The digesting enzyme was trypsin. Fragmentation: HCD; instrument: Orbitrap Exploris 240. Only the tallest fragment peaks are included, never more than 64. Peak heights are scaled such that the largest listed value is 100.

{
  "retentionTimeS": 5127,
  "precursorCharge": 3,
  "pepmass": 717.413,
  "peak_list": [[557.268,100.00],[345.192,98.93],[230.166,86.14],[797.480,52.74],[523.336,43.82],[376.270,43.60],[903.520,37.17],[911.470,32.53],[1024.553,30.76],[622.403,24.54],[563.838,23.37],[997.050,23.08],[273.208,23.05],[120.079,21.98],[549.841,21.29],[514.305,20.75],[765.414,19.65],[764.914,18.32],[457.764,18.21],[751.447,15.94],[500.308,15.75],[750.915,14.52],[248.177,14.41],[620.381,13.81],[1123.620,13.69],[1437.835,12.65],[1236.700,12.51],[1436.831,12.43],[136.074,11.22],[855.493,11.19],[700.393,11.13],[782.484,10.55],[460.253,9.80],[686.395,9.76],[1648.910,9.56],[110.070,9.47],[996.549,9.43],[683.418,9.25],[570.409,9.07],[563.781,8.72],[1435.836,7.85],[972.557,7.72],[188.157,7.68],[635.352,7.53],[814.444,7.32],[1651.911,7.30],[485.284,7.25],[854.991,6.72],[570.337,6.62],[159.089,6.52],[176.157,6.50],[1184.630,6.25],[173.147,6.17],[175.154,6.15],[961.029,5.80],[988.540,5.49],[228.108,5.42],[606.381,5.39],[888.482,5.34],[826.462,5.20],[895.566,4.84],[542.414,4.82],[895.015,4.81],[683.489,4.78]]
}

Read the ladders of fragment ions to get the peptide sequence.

The 3+ precursor at m/z 717.413 corresponds to a neutral mass of 2149.217 Da.

The y series is read from the C-terminus and starts from water plus a proton (19.018):
y1 376.270: +357.252 = K(+229.16)
y2 523.336: +147.066 = F
y3 622.403: +99.067 = V
y4 751.447: +129.044 = E
y5 911.470: +160.023 = C(+57.02)
y6 1024.553: +113.083 = L/I
y7 1123.620: +99.067 = V
y8 1236.700: +113.080 = L/I
Difference between MH+ and the last y ion: 913.52 = a stretch of undetermined residues

With a proton (1.007) as the starting point, the b ladder from the N-terminus reads:
b1 345.192: +344.185 = D with the terminal +229.16
b3 557.268: +212.076 = a gap, perhaps D + P

b 557.268 plus y 1236.700 differs from the neutral mass plus two protons by 357.26 = K(+229.16)

Combined: [+229.1629]-D[212.076 Da]K[+229.1629]LVLC[+57.0215]EVFK[+229.1629]. These steps give only the mass of each gap. L = Leu or Ile.

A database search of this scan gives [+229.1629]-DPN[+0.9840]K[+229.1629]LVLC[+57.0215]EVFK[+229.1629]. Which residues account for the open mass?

The gap of 212.076 is PN[+0.9840], calculated 212.080.
Its calculated mass is 2149.243 Da, and the precursor gives 2149.217.

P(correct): 0.99
Annotation:
F immonium 120.079
intact tag 230.166
b1 345.192
y1 376.270
b4^2 457.764
b5^2 514.305
y2 523.336
b3 557.268
b6^2 563.838
int PN[+0.9840]K[+229.1629] 570.337
int K[+229.1629]LV 570.409
b7^2 620.381
y3 622.403
int PN[+0.9840]K[+229.1629]L 683.418
int K[+229.1629]LVL 683.489
b8^2 700.393
y4 751.447
b9^2 764.914
b9^2 M+1 765.414
int PN[+0.9840]K[+229.1629]LV 782.484
y9^2 797.480
b10^2 814.444
y10^2 854.991
y10^2 M+1 855.493
int PN[+0.9840]K[+229.1629]LVL 895.566
y11^2 903.520
y5 911.470
y6 1024.553
y7 1123.620
y8 1236.700